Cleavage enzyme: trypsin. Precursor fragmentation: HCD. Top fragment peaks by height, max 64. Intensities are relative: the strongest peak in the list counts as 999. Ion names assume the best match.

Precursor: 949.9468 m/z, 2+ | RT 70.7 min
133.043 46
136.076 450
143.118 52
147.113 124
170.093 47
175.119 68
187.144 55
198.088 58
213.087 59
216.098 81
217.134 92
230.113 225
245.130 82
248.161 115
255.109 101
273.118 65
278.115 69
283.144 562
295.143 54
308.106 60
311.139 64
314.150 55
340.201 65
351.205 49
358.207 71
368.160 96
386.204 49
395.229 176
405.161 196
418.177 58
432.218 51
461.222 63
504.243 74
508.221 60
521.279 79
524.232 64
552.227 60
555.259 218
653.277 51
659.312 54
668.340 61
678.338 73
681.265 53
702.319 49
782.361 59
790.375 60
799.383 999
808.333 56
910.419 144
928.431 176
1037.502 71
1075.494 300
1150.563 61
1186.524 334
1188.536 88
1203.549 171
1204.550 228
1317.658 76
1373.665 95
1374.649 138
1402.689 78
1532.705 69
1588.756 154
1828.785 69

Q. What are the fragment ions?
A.
| m/z | ion |
|---|---|
| 133.043 | imm. C(cam) |
| 136.076 | imm. Y |
| 147.113 | y1 |
| 198.088 | internal-GGT-H2O |
| 216.098 | internal-GGT |
| 217.134 | internal-PF-CO |
| 245.130 | internal-PF |
| 248.161 | y2 |
| 273.118 | internal-GGTG |
| 278.115 | internal-YGG |
| 283.144 | a2 |
| 308.106 | internal-FC[Carbamidomethyl] |
| 311.139 | b2 |
| 368.160 | b3 |
| 395.229 | y3 |
| 405.161 | internal-PFC[Carbamidomethyl] |
| 508.221 | b5-H2O |
| 552.227 | internal-PFC[Carbamidomethyl]F |
| 555.259 | y4 |
| 653.277 | internal-PFC[Carbamidomethyl]FT |
| 678.338 | b7-H2O |
| 702.319 | y5 |
| 782.361 | y6-NH3 |
| 799.383 | y6 |
| 910.419 | y7-H2O |
| 928.431 | y7 |
| 1075.494 | y8 |
| 1186.524 | y9-NH3 |
| 1203.549 | y9 |
| 1204.550 | y9 M+1 |
| 1373.665 | y11 |
| 1588.756 | y14 |

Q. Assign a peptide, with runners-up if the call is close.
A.
1. FYGGTGIQFEPFC[Carbamidomethyl]FTK 0.99

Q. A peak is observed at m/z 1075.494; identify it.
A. Ion y8 is the peak at m/z 1075.494: the last 8 residues (FEPFCFTK), charge 1+.

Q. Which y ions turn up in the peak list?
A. y1, y2, y3, y4, y5, y6, y7, y8, y9, y11 and y14.

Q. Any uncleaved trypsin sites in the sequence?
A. No site was missed.

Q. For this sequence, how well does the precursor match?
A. Error +4.3 ppm vs. calculated m/z 949.9427.